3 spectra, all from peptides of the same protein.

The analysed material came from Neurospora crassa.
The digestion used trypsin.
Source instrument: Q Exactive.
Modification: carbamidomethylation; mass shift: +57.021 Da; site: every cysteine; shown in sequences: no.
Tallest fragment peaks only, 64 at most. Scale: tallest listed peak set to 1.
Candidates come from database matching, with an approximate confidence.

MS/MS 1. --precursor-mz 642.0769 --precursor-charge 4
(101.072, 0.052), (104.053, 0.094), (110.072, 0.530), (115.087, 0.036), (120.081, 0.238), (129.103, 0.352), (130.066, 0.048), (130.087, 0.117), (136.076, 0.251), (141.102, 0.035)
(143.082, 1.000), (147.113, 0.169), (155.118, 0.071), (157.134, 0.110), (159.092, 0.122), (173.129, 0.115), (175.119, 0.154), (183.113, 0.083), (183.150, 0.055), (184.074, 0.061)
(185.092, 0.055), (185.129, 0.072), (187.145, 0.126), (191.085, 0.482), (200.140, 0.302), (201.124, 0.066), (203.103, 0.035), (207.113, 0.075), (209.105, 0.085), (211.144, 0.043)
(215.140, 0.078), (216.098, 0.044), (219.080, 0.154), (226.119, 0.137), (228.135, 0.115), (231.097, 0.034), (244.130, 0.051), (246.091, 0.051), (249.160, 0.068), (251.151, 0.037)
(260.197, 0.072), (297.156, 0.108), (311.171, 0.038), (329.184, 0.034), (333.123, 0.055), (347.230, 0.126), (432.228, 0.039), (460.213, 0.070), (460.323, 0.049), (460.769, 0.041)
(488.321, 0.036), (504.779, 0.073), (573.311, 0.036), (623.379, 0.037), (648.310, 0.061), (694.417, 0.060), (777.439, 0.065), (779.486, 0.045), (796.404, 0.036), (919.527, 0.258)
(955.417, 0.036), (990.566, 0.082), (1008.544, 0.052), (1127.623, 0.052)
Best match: SMNLTEDKYGWLHAPQAYISLK 99%
Ions assigned:
101.07	imm. Q
104.05	imm. M
110.07	imm. H
129.10	y1-H2O
130.09	y1-NH3
136.08	imm. Y
147.11	y1
159.09	imm. W
191.09	a2
219.08	b2
260.20	y2
297.16	APQ internal
311.17	NLT-H2O internal
329.18	NLT internal
333.12	b3
347.23	y3
460.21	b8++
623.38	y5
648.31	b17+++
694.42	y6
919.53	y8
990.57	y9
1127.62	y10

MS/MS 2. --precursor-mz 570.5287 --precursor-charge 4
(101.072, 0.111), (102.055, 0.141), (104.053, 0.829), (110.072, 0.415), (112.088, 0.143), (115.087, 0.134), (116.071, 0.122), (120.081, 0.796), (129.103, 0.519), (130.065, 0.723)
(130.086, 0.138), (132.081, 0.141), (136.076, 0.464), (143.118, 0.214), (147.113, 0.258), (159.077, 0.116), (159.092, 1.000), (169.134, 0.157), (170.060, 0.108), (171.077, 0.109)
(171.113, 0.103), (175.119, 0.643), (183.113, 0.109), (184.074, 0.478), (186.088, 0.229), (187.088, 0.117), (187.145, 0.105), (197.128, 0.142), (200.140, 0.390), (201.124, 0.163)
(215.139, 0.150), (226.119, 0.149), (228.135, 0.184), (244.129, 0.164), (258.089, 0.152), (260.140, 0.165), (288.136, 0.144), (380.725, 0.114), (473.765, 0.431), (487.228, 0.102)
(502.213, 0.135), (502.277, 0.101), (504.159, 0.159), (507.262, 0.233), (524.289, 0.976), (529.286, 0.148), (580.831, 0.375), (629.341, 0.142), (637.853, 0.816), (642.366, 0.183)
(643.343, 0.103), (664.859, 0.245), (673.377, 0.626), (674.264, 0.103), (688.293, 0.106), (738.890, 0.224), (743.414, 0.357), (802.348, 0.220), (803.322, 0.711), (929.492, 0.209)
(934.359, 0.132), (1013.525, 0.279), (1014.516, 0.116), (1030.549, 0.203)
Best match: KDEEWDMANITWTLTNRR 99%
Ions assigned:
102.06	imm. E
104.05	imm. M
112.09	imm. R-NH3
159.09	imm. W
175.12	y1
186.09	AN internal
187.09	b3++
187.15	IT-CO internal
197.13	IT-H2O internal
200.14	NI-CO internal
215.14	IT internal
226.12	b2-H2O
228.14	NI internal
244.13	b2
260.14	TW-CO internal
288.14	TW internal
380.73	y6++
473.77	y7++
502.21	b4
524.29	y8++
529.29	y4-NH3
580.83	y9++
629.34	y10-NH3++
637.85	y10++
642.37	y5-NH3
664.86	y11-NH3++
673.38	y11++
688.29	b5
738.89	y12++
743.41	y6-NH3
802.35	b13-NH3++
803.32	b6
929.49	y7-NH3
934.36	b7
1030.55	y8-NH3

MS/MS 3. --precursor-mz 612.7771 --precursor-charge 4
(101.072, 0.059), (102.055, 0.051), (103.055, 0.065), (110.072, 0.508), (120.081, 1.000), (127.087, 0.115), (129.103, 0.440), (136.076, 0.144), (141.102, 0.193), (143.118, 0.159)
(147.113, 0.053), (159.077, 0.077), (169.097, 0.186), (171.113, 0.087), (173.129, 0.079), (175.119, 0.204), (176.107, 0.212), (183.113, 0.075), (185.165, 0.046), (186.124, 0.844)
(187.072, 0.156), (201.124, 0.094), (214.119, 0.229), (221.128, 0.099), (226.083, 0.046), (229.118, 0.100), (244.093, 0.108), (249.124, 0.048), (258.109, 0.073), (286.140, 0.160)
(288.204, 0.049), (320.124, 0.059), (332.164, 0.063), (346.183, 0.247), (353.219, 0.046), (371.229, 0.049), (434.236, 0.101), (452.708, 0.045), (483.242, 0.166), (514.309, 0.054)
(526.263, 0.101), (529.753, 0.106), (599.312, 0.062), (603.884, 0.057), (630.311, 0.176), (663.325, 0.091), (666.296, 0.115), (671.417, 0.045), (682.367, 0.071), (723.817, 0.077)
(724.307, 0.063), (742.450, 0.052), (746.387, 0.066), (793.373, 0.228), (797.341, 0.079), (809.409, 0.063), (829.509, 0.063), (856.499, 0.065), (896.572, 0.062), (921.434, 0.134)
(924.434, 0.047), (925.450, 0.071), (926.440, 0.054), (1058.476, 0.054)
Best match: NVLDGLNEFDGTDHQYFHGGGR 99%
Ions assigned:
101.07	imm. Q
102.06	imm. E
110.07	imm. H
120.08	imm. F
136.08	imm. Y
143.12	GL-CO internal
159.08	GT internal
171.11	GL internal
175.12	y1
186.12	a2
201.12	LD-CO internal
214.12	b2
226.08	NE-H2O internal
229.12	LD internal
244.09	NE internal
286.14	LDG internal
320.12	FDG internal
346.18	y4
452.71	y8-NH3++
483.24	y5
529.75	y9++
630.31	y6
666.30	y12++
723.82	y13++
793.37	y7
797.34	y14++
921.43	y8

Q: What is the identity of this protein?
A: 1,4-alpha-glucan-branching enzyme (NCU05429, V5IQZ6).

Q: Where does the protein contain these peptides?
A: NVLDGLNEFDGTDHQYFHGGGR (297-318), KDEEWDMANITWTLTNRR (453-470), SMNLTEDKYGWLHAPQAYISLK (588-609).

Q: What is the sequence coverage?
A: 9% coverage, from 62 of 705 residues.